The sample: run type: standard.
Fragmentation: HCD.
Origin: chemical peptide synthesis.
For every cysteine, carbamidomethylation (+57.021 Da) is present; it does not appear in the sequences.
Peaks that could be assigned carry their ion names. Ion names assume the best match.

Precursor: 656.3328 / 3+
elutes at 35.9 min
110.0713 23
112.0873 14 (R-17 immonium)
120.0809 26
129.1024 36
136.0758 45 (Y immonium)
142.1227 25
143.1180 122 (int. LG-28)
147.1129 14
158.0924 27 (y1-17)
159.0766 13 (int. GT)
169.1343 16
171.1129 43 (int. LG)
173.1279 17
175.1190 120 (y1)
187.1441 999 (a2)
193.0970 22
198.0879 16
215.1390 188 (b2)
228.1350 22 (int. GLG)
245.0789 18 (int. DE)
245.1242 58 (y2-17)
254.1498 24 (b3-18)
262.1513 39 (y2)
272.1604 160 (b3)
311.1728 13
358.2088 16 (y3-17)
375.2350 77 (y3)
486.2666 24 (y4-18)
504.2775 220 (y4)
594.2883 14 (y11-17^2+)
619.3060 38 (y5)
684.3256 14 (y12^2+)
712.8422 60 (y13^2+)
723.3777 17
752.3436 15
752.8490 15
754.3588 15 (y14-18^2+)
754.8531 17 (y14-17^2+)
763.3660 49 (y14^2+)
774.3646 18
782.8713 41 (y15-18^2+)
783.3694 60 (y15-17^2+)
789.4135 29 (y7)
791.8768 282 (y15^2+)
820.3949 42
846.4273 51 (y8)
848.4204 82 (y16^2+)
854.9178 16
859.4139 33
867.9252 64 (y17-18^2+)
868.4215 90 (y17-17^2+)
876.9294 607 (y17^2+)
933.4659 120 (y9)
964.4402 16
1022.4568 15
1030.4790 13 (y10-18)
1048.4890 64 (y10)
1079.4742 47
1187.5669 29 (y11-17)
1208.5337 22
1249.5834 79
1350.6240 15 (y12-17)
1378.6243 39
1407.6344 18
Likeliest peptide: TLGLGTGYRDSGGLDEISR (99%)
Molecular formula: C82H135N25O31
Explained intensity: 87%
Cleavages seen: 15 of 18
Observed mass: 1965.977 Da
Residues the ladder does not order: T1-L2, Y8-R9, G13-L14